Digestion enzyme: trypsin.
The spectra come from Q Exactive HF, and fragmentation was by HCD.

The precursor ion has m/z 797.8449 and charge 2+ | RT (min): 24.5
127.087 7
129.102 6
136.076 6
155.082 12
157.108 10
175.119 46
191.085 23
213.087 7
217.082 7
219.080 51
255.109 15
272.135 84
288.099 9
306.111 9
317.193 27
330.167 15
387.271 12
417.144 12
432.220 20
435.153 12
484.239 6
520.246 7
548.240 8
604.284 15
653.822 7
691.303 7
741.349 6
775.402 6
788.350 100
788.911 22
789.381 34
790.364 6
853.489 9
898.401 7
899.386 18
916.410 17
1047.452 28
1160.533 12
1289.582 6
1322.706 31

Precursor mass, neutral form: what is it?
It is 1593.675 Da, since (m/z − 1.00728) × 2 gives that value.

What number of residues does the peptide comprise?
Length: 15 residues.

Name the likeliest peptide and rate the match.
{"M[+15.9949]ASELMQPSGDDAAR": "99%"}

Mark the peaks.
m/z 175.119: y1 +R
m/z 317.193: y3 +AA
m/z 432.220: y4 +D
m/z 691.303: y7 +SGD
m/z 788.350: y8 +P
m/z 916.410: y9 +Q
m/z 1047.452: y10 +M
m/z 1160.533: y11 +L
m/z 1289.582: y12 +E
m/z 219.080: b2 +M[+15.9949]A
m/z 306.111: b3 +S
m/z 435.153: b4 +E
m/z 548.240: b5 +L
m/z 157.108: y1-H2O
m/z 898.401: y9-H2O
m/z 899.386: y9-NH3
m/z 155.082: b2-CH4SO
m/z 288.099: b3-H2O
m/z 417.144: b4-H2O
m/z 484.239: b5-CH4SO
m/z 191.085: a2
m/z 520.246: a5
m/z 217.082: SE internal
m/z 330.167: SEL internal

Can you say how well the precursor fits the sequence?
Error -0.7 ppm vs. calculated m/z 797.8454.

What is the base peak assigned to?
At m/z 788.350 the ion is y8, which denotes the last 8 residues (PSGDDAAR), charge 1+.

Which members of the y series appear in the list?
y1, y3, y4, y7, y8, y9, y10, y11 and y12.

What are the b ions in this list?
b2, b3, b4 and b5.